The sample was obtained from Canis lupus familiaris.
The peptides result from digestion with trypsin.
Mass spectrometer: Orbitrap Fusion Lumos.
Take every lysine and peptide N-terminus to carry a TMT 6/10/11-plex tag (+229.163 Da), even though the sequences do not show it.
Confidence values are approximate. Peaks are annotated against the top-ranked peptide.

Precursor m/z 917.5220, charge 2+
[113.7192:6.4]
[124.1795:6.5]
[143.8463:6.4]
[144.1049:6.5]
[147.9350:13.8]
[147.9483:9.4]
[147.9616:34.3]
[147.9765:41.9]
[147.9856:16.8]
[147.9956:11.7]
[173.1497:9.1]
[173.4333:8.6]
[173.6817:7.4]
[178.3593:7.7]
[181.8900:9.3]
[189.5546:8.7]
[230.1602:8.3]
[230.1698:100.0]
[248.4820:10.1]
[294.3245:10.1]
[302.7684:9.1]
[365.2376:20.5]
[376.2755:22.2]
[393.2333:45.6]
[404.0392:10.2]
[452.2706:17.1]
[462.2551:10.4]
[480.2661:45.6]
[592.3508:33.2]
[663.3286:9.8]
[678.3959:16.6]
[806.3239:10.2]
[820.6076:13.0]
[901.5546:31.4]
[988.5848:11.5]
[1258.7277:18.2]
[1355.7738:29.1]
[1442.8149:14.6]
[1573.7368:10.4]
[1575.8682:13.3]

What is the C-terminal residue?
Lysine (K).

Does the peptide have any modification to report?
No, there is none to report.

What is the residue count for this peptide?
A total of 13 residues.

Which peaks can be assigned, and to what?
230.1698 tag ion; 480.2661 b2; 393.2333 b1; 592.3508 y3; 901.5546 y6; 376.2755 y1; 365.2376 a1; 452.2706 a2; 988.5848 y7; 462.2551 b2-H2O

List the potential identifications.
YSPPATSPLVSEK
Chance of being right: 99%

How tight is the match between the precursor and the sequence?
m/z (calc) = 917.5218; error = +0.3 ppm.

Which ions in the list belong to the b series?
b1 and b2.

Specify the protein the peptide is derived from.
Ubiquitin carboxyl-terminal hydrolase (A0A8C0SRL0), residues 421 to 433 (not unique: other genes encoding it, 8).